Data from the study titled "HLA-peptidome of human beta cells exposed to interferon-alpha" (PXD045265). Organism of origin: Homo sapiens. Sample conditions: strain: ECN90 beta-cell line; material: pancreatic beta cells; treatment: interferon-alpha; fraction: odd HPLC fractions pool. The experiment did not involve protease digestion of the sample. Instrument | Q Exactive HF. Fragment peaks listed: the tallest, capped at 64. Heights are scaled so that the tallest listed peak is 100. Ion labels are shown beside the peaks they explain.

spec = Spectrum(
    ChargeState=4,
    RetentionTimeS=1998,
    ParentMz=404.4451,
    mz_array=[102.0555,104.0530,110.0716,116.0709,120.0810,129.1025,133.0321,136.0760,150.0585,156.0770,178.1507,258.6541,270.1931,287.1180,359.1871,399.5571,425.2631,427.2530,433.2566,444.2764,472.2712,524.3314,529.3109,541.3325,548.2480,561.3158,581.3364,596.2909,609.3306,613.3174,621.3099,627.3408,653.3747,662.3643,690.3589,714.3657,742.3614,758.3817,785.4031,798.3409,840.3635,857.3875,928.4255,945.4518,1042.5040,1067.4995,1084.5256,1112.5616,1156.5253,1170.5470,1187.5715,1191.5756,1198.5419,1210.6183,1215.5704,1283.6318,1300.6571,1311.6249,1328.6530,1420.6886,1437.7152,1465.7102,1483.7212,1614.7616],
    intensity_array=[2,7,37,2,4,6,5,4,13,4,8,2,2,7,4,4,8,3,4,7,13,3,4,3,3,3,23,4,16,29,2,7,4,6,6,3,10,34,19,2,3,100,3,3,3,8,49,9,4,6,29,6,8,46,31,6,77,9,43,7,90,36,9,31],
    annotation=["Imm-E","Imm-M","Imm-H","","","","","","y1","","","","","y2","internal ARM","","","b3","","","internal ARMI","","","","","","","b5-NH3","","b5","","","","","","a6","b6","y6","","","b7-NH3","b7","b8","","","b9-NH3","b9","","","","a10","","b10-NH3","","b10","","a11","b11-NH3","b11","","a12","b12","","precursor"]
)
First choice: RNRADEDARMIHM
Estimated confidence: 0.99
Calculated monoisotopic mass: 1613.7515 Da
Precursor mass error: -0.1 ppm
Protein match: Nuclear pore complex protein Nup205 (NUP205, Q92621)
Residues: 411-423
Taxon: Homo sapiens
Neutral mass: 1613.751 Da
Order not shown by the fragments: R1-R3, A4-D5